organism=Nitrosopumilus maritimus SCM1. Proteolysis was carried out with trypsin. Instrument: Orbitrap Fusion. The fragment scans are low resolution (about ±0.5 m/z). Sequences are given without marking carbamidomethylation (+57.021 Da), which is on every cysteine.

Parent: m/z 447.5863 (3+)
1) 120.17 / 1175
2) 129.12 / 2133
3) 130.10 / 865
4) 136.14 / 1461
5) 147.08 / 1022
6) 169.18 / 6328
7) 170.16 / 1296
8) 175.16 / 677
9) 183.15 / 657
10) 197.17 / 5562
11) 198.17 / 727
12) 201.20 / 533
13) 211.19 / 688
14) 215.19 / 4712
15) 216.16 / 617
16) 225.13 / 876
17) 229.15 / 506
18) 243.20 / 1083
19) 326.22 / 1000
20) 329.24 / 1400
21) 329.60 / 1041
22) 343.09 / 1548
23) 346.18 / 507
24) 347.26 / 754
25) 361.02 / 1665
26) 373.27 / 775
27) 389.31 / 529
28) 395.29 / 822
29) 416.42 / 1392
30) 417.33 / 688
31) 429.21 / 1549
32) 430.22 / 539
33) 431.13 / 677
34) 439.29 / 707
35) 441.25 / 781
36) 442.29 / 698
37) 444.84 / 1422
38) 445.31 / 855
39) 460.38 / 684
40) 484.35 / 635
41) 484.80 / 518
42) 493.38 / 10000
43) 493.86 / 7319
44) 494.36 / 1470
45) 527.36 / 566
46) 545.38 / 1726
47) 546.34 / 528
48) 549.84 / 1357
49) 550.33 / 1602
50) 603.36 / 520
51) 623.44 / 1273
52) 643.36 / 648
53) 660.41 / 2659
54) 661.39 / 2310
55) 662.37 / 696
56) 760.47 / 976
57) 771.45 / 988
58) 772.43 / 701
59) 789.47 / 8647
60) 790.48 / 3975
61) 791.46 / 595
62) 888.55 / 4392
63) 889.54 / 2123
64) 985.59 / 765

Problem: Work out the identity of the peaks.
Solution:
m/z 147.08: y1+ +K
m/z 416.42: y3+ +LR
m/z 545.38: y4+ +E
m/z 660.41: y5+ +D
m/z 789.47: y6+ +E
m/z 395.29: y6++
m/z 888.55: y7+ +V
m/z 444.84: y7++
m/z 985.59: y8+ +P
m/z 493.38: y8++
m/z 329.24: y8+++
m/z 549.84: y9++ +L
m/z 243.20: b2+ +EI
m/z 129.12: y1-H2O+
m/z 527.36: y4-H2O+
m/z 643.36: y5-NH3+
m/z 771.45: y6-H2O+
m/z 484.35: y8-H2O++
m/z 225.13: b2-H2O+
m/z 215.19: a2+
m/z 546.34: y4+ 13C
m/z 790.48: y6+ 13C
m/z 889.54: y7+ 13C

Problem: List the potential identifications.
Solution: EILPVEDELRK - 99%